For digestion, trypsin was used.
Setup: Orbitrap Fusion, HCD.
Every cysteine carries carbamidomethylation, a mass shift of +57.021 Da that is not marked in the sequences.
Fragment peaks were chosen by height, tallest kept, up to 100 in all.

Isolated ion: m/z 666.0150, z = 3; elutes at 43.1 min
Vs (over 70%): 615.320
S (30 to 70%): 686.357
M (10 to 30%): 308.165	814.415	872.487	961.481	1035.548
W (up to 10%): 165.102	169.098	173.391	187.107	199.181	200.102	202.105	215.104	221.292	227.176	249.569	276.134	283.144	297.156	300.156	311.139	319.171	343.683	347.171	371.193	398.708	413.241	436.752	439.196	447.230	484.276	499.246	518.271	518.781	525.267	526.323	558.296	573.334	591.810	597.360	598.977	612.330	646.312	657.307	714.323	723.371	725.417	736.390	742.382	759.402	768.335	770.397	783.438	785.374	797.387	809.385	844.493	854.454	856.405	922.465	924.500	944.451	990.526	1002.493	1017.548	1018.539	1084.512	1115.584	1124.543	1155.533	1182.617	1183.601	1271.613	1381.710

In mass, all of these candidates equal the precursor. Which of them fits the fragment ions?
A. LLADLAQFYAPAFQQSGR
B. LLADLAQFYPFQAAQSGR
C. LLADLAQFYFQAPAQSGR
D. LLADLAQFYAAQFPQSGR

The answer is LLADLAQFYFQAPAQSGR, option C. The b and y ions that match come to 12 for A, 13 for B, 20 for C and 12 for D.

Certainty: firm
Matched peaks: 169.098 [AP internal]; 199.181 [a2]; 200.102 [AQ internal]; 227.176 [b2]; 276.134 [QF internal]; 283.144 [FY-CO internal]; 297.156 [QAP internal]; 300.156 [LAD internal]; 308.165 [y6 2+]; 311.139 [FY internal]; 319.171 [y3]; 343.683 [y7 2+]; 347.171 [AQF internal]; 371.193 [ADLA internal]; 398.708 [y8-H2O 2+]; 413.241 [b4]; 439.196 [QFY internal]; 447.230 [y4]; 518.271 [y5]; 526.323 [b5]; 597.360 [b6]; 615.320 [y6]; 686.357 [y7]; 725.417 [b7]; 797.387 [y8-NH3]; 814.415 [y8]; 844.493 [a8]; 872.487 [b8]; 944.451 [y9-NH3]; 961.481 [y9]; 1017.548 [b9-H2O]; 1035.548 [b9]; 1124.543 [y10]; 1182.617 [b10]; 1271.613 [y11]; 1381.710 [b12]